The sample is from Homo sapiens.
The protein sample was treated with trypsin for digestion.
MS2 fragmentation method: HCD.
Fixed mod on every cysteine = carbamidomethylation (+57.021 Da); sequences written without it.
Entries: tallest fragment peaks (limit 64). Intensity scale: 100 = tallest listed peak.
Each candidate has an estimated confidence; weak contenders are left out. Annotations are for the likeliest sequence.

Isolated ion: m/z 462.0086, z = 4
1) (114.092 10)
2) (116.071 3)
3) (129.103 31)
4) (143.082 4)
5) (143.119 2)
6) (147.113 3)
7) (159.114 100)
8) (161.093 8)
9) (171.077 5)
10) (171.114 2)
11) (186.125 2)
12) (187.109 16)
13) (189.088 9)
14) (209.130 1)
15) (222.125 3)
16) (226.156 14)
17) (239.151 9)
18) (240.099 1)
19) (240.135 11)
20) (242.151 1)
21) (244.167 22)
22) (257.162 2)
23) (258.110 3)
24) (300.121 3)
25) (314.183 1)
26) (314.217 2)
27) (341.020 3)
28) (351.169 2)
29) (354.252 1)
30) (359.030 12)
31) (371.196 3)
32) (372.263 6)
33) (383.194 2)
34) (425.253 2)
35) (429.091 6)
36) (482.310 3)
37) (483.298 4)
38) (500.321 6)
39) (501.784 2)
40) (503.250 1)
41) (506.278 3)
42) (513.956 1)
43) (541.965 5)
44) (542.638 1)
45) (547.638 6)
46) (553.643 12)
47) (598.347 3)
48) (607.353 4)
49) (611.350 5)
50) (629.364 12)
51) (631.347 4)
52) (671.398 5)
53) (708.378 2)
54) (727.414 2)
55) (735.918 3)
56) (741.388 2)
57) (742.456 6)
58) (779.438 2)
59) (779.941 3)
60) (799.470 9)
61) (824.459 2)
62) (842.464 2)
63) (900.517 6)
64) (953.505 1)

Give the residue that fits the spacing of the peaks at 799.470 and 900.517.
The residue mass of threonine (T) is 101.048, which matches the gap of 101.047.

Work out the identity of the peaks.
[(147.11, "y1 +K"), (244.17, "y2 +P"), (372.26, "y3 +K"), (500.32, "y4 +Q"), (629.36, "y5 +E"), (742.46, "y6 +L"), (799.47, "y7 +G"), (900.52, "y8 +T"), (607.35, "y11 2+ +GKQ"), (671.40, "y12 2+ +K"), (735.92, "y13 2+ +E"), (779.44, "y14 2+ +S"), (553.64, "y15 3+ +T"), (187.11, "b2 +SV"), (129.10, "y1-H2O"), (226.16, "y2-H2O"), (354.25, "y3-H2O"), (482.31, "y4-H2O"), (483.30, "y4-NH3"), (242.15, "y4-NH3 2+"), (611.35, "y5-H2O"), (506.28, "y9-NH3 2+"), (598.35, "y11-H2O 2+"), (727.41, "y13-NH3 2+"), (159.11, "a2"), (143.12, "GL-CO internal"), (161.09, "TS-CO internal"), (171.08, "TS-H2O internal"), (171.11, "GL internal"), (186.13, "KG internal"), (189.09, "TS internal"), (240.10, "EQ-H2O internal"), (257.16, "KQ internal"), (258.11, "EQ internal"), (314.18, "GKQ internal"), (371.20, "LEQ internal"), (779.94, "y14 2+ iso1")]

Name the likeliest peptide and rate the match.
#1 SVTSEKGKQTGLEQKPK | 0.99